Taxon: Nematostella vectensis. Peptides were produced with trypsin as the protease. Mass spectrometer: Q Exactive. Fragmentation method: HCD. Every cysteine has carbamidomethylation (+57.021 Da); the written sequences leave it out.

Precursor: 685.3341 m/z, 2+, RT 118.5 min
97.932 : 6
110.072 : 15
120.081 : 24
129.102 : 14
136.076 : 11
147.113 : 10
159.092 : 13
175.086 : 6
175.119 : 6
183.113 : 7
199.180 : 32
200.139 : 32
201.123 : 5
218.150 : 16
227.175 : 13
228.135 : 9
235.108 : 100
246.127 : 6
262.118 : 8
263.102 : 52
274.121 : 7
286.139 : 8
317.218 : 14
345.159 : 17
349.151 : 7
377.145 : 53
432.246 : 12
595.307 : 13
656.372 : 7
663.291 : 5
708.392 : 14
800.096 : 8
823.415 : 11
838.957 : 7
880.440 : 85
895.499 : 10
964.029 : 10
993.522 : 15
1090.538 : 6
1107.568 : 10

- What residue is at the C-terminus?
  Lysine (K)

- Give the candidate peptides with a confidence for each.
  DFNIGDLYDVAK
Posterior probability: 99%

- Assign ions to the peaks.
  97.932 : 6 [none]
110.072 : 15 [none]
120.081 : 24 [Imm-F]
129.102 : 14 [y1-H2O+]
136.076 : 11 [Imm-Y]
147.113 : 10 [y1+]
159.092 : 13 [none]
175.086 : 6 [none]
175.119 : 6 [none]
183.113 : 7 [none]
199.180 : 32 [none]
200.139 : 32 [y2-H2O+]
201.123 : 5 [y2-NH3+]
218.150 : 16 [y2+]
227.175 : 13 [none]
228.135 : 9 [internal NI]
235.108 : 100 [a2+]
246.127 : 6 [none]
262.118 : 8 [internal FN]
263.102 : 52 [b2+]
274.121 : 7 [none]
286.139 : 8 [internal IGD]
317.218 : 14 [y3+]
345.159 : 17 [none]
349.151 : 7 [a3+]
377.145 : 53 [b3+]
432.246 : 12 [y4+]
595.307 : 13 [y5+]
656.372 : 7 [none]
663.291 : 5 [none]
708.392 : 14 [y6+]
800.096 : 8 [none]
823.415 : 11 [y7+]
838.957 : 7 [none]
880.440 : 85 [y8+]
895.499 : 10 [none]
964.029 : 10 [none]
993.522 : 15 [y9+]
1090.538 : 6 [y10-NH3+]
1107.568 : 10 [y10+]

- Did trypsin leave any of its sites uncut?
  None were missed.

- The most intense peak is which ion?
  At m/z 235.108 the ion is a2+, which denotes the first 2 residues (DF), charge 1+, minus CO.

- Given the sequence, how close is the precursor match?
  m/z calculated: 685.3353. Resulting error: -1.8 ppm.

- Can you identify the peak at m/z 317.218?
  m/z 317.218 represents y3+, namely the last 3 residues (VAK), charge 1+.